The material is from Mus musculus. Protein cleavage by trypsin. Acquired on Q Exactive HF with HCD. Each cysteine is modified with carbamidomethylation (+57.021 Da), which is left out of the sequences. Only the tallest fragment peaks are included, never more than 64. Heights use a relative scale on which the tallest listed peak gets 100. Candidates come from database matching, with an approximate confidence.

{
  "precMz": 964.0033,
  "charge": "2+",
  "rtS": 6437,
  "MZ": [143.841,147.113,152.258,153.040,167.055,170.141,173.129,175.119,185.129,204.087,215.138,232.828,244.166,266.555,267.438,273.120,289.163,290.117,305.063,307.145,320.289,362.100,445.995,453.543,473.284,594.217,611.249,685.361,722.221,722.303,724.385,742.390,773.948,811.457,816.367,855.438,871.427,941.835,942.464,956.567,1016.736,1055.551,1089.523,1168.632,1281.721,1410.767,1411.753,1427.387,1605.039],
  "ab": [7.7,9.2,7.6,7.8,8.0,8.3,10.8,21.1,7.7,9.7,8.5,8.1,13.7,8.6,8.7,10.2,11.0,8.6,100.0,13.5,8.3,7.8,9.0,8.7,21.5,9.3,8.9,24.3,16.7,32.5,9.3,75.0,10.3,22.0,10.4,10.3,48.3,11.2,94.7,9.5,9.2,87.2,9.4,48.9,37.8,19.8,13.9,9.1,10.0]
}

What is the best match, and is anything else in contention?
1) MTGNLELLLAEGPDLAGGR | secure

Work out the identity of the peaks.
175.119 y1, 185.129 int LA, 273.120 int TGN, 289.163 y3, 290.117 b3, 473.284 y5, 685.361 y7, 742.390 y8, 855.438 b8-17, 871.427 y9, 942.464 y10, 1055.551 y11, 1168.632 y12, 1281.721 y13, 1410.767 y14

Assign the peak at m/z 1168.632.
For m/z 1168.632, the assignment is y12: the last 12 residues (LLAEGPDLAGGR), charge 1+.

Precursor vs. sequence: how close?
A theoretical m/z of 964.0013 puts the error at +2.1 ppm.

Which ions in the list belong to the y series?
y1, y3, y5, y7, y8, y9, y10, y11, y12, y13 and y14.